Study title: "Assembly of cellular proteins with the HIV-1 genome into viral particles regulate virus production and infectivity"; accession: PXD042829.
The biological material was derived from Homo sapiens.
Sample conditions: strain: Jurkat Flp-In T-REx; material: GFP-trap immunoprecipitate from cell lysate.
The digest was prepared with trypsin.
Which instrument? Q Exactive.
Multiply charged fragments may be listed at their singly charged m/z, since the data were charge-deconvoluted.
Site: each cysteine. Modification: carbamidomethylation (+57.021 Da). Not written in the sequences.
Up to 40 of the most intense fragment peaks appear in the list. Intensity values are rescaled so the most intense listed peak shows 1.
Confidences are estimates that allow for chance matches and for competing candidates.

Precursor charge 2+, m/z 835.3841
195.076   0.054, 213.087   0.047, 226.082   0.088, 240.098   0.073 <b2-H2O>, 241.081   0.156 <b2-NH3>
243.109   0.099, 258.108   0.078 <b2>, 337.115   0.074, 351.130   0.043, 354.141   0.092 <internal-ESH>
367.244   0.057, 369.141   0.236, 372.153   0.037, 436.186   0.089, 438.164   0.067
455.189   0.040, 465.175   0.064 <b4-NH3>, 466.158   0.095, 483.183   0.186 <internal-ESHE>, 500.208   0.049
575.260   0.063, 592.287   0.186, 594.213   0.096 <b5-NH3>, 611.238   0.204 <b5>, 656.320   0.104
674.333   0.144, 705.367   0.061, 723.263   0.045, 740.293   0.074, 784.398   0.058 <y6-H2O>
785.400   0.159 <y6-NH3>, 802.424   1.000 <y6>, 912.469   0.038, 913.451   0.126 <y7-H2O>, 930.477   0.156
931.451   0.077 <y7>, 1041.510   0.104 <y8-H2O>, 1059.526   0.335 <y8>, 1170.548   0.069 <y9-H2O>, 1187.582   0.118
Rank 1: QESHEQEVNREER [high, 90%]
PTMs: none; Elemental formula: C65H104N24O28; Calculated monoisotopic mass: 1668.7452 Da; Matched intensity: 58%; Backbone bonds with an ion: 4 of 12; From protein: Apolipoprotein B receptor (APOBR, Q0VD83); Taxon: Homo sapiens; Neutral mass: 1668.754 Da; Stretches of unproven order: Q1-E2, S3-E5, V8-R13